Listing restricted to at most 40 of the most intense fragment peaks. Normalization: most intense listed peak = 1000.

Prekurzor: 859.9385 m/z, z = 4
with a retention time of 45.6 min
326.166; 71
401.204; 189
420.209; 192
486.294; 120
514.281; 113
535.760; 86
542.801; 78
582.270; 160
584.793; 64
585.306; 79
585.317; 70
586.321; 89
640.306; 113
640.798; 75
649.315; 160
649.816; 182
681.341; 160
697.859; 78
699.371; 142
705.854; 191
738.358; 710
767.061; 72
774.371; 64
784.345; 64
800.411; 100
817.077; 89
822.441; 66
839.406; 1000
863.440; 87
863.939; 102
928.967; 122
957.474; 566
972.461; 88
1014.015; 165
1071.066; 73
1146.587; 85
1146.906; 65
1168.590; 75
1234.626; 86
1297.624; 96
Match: IETGVANTGDPVEIIGMGAEKLTSTITGVEMFR [toss-up, 60%]
Precursor neutral mass: 3435.725 Da
Annotated peaks:
326.17 b3-H2O
401.20 b4
420.21 y7^2+
582.27 y4
681.34 y5
738.36 y6
839.41 y7
1234.63 b25-NH3^2+

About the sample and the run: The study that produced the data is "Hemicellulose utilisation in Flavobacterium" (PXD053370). The origin of the sample is Flavobacterium sp. F52. Digested with trypsin. Spectra from Orbitrap Fusion.